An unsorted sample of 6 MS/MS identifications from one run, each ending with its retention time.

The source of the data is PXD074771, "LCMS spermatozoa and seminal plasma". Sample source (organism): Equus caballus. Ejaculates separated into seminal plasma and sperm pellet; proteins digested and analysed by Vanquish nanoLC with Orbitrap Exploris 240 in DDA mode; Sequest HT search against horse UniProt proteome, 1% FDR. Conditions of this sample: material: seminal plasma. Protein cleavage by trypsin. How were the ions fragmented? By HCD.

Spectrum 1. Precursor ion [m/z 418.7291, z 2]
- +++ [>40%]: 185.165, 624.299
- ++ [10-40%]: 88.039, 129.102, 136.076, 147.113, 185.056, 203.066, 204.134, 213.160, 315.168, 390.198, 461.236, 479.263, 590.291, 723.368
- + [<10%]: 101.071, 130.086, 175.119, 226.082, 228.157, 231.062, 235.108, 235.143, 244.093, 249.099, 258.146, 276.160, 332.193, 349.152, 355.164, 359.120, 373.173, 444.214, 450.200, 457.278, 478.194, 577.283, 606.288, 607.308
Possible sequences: {"IVYANEK": 0.99}
Assignments: 129.10 y1-H2O+ | 130.09 y1-NH3+ | 136.08 Y immonium | 147.11 y1+ | 185.17 a2+ | 213.16 b2+ | 226.08 int(NE-H2O) | 235.11 int(YA) | 244.09 int(NE) | 258.15 y2-H2O+ | 349.15 int(YAN) | 373.17 y3-NH3+ | 390.20 y3+ | 461.24 y4+ | 478.19 int(YANE) | 606.29 y5-H2O+ | 624.30 y5+ | 723.37 y6+
tR = 12.0 min

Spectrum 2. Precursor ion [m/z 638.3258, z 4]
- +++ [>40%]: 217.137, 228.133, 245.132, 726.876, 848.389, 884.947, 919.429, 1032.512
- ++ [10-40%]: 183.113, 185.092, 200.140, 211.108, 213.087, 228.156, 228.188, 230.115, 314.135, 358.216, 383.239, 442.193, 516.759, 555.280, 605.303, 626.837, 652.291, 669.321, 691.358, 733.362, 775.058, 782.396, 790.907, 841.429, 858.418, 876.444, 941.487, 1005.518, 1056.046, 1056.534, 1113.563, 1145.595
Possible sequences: {"INPDTGAISTQAELDRENLEHVK": 0.99}
Assignments: 185.09 int(PD-CO) | 200.14 a2+ | 211.11 b2-NH3+ | 213.09 int(PD) | 228.13 b2+ | 230.12 int(TQ) | 314.14 int(PDT) | 383.24 y3+ | 442.19 int(PDTGA) | 555.28 int(PDTGAI) | 626.84 y10++ | 652.29 b7-NH3+ | 669.32 b7+ | 691.36 y11++ | 726.88 y12++ | 775.06 y21+++ | 790.91 y13++ | 841.43 y14++ | 884.95 y15++ | 941.49 y16++ | 1005.52 y18++ | 1056.05 y19++ | 1113.56 y20++
Likely interfering peptide: MLLADQGQSWK [z=2] - 245.13 b2+ | 358.22 b3+ | 605.30 y5+ | 733.36 y6+ | 848.39 y7+ | 919.43 y8+ | 1032.51 y9+ | 1145.60 y10+
tR = 31.5 min

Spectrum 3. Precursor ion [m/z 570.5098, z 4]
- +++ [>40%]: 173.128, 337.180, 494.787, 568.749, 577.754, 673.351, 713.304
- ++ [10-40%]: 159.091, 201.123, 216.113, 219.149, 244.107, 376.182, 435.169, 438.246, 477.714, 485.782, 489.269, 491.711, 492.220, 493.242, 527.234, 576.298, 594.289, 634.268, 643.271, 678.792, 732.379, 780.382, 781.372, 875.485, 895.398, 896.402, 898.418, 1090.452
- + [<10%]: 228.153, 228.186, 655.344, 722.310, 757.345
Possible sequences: {"DRENHC(+57.02)GIATMASYPSLGGDK": 0.99}
Assignments: 173.13 int(SL-CO) | 201.12 int(SL) | 337.18 y7++ | 376.18 y4+ | 435.17 b7++ | 489.27 y5+ | 491.71 b8++ | 527.23 b9++ | 568.75 b10-H2O++ | 576.30 y6+ | 577.75 b10++ | 634.27 b5-H2O+ | 643.27 b11++ | 655.34 y7-H2O+ | 673.35 y7+ | 678.79 b12++ | 713.30 b13-H2O++ | 722.31 b13++
tR = 29.7 min

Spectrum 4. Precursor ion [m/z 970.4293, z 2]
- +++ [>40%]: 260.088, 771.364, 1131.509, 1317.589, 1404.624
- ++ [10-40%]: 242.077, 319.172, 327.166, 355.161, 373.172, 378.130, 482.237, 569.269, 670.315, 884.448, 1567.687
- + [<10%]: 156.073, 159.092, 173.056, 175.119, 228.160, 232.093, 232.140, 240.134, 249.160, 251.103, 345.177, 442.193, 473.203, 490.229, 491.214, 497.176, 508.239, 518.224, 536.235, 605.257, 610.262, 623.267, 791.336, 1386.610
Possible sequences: {"DGSLYSWC(+57.02)SLTTSYSGR": 0.99}
Assignments: 159.09 W immonium | 173.06 b2+ | 175.12 y1+ | 232.09 a3+ | 232.14 y2+ | 242.08 b3-H2O+ | 251.10 int(YS) | 260.09 b3+ | 319.17 y3+ | 345.18 a4+ | 355.16 b4-H2O+ | 373.17 b4+ | 482.24 y4+ | 508.24 a5+ | 518.22 b5-H2O+ | 536.24 b5+ | 569.27 y5+ | 605.26 b6-H2O+ | 623.27 b6+ | 670.32 y6+ | 771.36 y7+ | 791.34 b7-H2O+ | 884.45 y8+ | 1131.51 y10+ | 1317.59 y11+ | 1386.61 y12-H2O+ | 1404.62 y12+ | 1567.69 y13+
tR = 43.2 min

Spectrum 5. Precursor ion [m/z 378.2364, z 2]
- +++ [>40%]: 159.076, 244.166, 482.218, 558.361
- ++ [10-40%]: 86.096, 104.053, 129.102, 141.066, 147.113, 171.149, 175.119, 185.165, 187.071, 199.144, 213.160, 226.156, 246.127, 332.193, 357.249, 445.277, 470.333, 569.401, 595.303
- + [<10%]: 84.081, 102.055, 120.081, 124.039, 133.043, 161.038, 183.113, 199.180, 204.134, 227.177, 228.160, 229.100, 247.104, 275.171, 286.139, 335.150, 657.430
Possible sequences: {"GEVIIPK": 0.99}
Assignments: 84.08 K-NH3 immonium | 86.10 L/I immonium | 102.06 E immonium | 129.10 y1-H2O+ | 147.11 y1+ | 159.08 a2+ | 187.07 b2+ | 226.16 y2-H2O+ | 244.17 y2+ | 286.14 b3+ | 357.25 y3+ | 470.33 y4+ | 569.40 y5+
tR = 20.2 min

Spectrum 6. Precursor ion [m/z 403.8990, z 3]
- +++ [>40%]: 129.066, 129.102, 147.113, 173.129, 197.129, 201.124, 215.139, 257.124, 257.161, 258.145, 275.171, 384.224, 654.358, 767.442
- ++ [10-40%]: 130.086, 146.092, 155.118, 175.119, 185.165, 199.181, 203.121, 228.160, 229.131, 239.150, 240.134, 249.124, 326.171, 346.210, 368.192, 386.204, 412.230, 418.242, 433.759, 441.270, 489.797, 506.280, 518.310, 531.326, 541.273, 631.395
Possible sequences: {"EITVLLEHQK": 0.99}
Assignments: 129.10 y1-H2O+ | 130.09 y1-NH3+ | 147.11 y1+ | 215.14 a2+ | 257.16 y2-H2O+ | 258.15 y2-NH3+ | 275.17 y2+ | 326.17 b3-H2O+ | 384.22 y6++ | 412.23 y3+ | 433.76 y7++ | 541.27 y4+ | 654.36 y5+ | 767.44 y6+
tR = 25.9 min